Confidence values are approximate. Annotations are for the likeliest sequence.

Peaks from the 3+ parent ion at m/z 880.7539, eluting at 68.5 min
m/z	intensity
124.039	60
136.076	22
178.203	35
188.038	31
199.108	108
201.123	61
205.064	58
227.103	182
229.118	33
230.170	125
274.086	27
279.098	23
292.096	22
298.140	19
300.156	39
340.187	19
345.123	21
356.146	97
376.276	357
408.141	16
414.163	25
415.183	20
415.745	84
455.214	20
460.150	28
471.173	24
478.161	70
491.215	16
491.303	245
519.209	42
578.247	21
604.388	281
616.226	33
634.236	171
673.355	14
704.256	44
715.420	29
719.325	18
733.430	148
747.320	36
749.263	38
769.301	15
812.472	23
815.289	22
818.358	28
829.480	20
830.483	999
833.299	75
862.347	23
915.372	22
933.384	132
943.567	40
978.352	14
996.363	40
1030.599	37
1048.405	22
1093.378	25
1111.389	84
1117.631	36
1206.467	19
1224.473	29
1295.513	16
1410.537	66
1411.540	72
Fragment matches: {"376.276": "y(1) +K[TMT6plex]", "491.303": "y(2) +D", "604.388": "y(3) +I", "733.430": "y(4) +E", "830.483": "y(5) +P", "415.745": "y(5)^2", "943.567": "y(6) +L", "1030.599": "y(7) +S", "1117.631": "y(8) +S", "205.064": "b(2) +GM[Oxidation]", "292.096": "b(3) +S", "478.161": "b(5) +AD", "704.256": "b(7) +PE", "833.299": "b(8) +E", "996.363": "b(9) +Y", "1111.389": "b(10) +D", "1224.473": "b(11) +L", "1295.513": "b(12) +A", "1410.537": "b(13) +D", "715.420": "y(4)-H2O", "812.472": "y(5)-H2O", "274.086": "b(3)-H2O", "345.123": "b(4)-H2O", "414.163": "b(5)-CH4SO", "460.150": "b(5)-H2O", "769.301": "b(8)-CH4SO", "815.289": "b(8)-H2O", "978.352": "b(9)-H2O", "1093.378": "b(10)-H2O", "1206.467": "b(11)-H2O", "199.108": "int. PE-CO", "201.123": "int. LS", "227.103": "int. PE", "229.118": "int. DL", "279.098": "int. YD", "300.156": "int. DLA", "340.187": "int. LPE", "356.146": "int. PEE", "408.141": "int. EYD", "415.183": "int. DLAD", "455.214": "int. PEID", "471.173": "int. DPEE", "519.209": "int. PEEY", "634.236": "int. PEEYD", "747.320": "int. PEEYDL", "136.076": "immonium Y", "230.170": "intact tag", "1411.540": "b(13) isotope"}
Top candidate: GM[Oxidation]SADPEEYDLADLSSLPEIDK[TMT6plex] (confident, 99%)
Modifications: oxidation on M2 and a TMT 6/10/11-plex tag on K22 | Intensity explained: 89% | From protein: NADPH--cytochrome P450 reductase (Por, P37040) | Order taken from the database: G1-M2, A4-D5, P6-E7

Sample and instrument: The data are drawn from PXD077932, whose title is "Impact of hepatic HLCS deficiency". The sample analysed here came from Mus musculus. Sample details: run type: fraction series; material: liver; genotype: Hlcs floxed; time: 24 h fasted; tmt mix: eGFP-injected control and iCre-injected Hlcs liver knockout; fraction: 23. The digesting enzyme was trypsin. The instrument was Orbitrap Fusion Lumos, and the fragmentation method was HCD.